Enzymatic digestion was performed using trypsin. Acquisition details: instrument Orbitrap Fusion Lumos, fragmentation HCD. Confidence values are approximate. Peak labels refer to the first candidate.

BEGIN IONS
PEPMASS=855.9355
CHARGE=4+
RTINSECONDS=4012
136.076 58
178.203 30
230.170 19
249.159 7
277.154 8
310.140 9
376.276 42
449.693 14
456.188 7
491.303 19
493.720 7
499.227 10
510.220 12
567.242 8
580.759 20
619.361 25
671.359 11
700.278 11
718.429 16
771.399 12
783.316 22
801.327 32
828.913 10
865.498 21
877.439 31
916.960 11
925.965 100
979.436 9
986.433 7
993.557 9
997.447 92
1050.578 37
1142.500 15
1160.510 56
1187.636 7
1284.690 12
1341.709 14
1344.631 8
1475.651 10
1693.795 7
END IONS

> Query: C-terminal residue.
K, lysine.

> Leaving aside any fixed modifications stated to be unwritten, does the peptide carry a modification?
Yes (a TMT 6/10/11-plex tag on K30).

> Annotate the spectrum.
ion	m/z
y1+ +K(+229.16)	376.276
y2+ +D	491.303
y3+ +Q	619.361
y4+ +V	718.429
y5+ +F	865.498
y6+ +Q	993.557
y7+ +G	1050.578
y8+ +H	1187.636
y9+ +P	1284.690
y10+ +G	1341.709
y10++	671.359
y12++ +AE	771.399
y13++ +D	828.913
y14++ +P	877.439
y15++ +P	925.965
b7+	700.278
b8+ +T	801.327
b10+ +PV	997.447
b11+ +Y	1160.510
b13+ +LA	1344.631
y15-H2O++	916.960
b8-H2O+	783.316
b10-H2O+	979.436
b11-H2O+	1142.500
int(YL-CO)	249.159
int(YL)	277.154
int(PPD)	310.140
int(PPDAE)	510.220
int(PPDAEG)	567.242
Imm-Y	136.076
whole tag	230.170

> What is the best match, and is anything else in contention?
1. SPEEGAETPVYLALLPPDAEGPHGQFVQDK(+229.16): 95%
2. PSEEGAETPVYLALLPPDAEGPHGQFVQDK(+229.16): 5%

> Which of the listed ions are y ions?
y1, y2, y3, y4, y5, y6, y7, y8, y9, y10, y12, y13, y14 and y15.

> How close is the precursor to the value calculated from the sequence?
The calculated m/z comes out at 855.9345, for an error of +1.2 ppm.

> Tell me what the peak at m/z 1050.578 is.
The annotation at m/z 1050.578 is y7+, which stands for the last 7 residues (GQFVQDK), charge 1+.